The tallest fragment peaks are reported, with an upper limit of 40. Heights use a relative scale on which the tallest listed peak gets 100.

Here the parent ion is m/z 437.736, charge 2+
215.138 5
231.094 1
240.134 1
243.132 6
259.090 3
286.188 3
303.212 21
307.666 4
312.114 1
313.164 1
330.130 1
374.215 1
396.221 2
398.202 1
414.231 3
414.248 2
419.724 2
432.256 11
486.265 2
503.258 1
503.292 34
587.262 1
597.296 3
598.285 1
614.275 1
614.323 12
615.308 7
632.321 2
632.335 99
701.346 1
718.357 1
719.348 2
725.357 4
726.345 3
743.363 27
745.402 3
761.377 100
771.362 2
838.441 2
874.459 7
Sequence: IEEAEKR, almost certain
Calculated mass: 873.4556 Da
Explained intensity: 89%
From protein: Threonine--tRNA ligase (thrS, B8GZS7)
Species: Caulobacter vibrioides
Precursor neutral mass: 873.457 Da
Residues whose order the peaks leave open: K6-R7
Explained peaks: 761.377 y6 | 632.335 y5 | 503.292 y4 | 743.363 y6-H2O | 303.212 y2 | 614.323 y5-H2O | 432.256 y3 | 874.459 p | 615.308 y5-NH3 | 243.132 b2 | 215.138 a2 | 307.666 y5-H2O^2+ | 286.188 y2-NH3 | 259.090 int(EE) | 486.265 y4-NH3 | 414.248 y3-H2O | 330.130 int(EEA)

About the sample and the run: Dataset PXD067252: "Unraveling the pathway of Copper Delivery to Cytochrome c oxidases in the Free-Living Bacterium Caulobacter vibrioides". The sample comes from Caulobacter vibrioides NA1000. Conditions of this sample: strain: NA1000; material: whole cells. Proteins were digested with trypsin. The spectra were recorded on timsTOF Pro.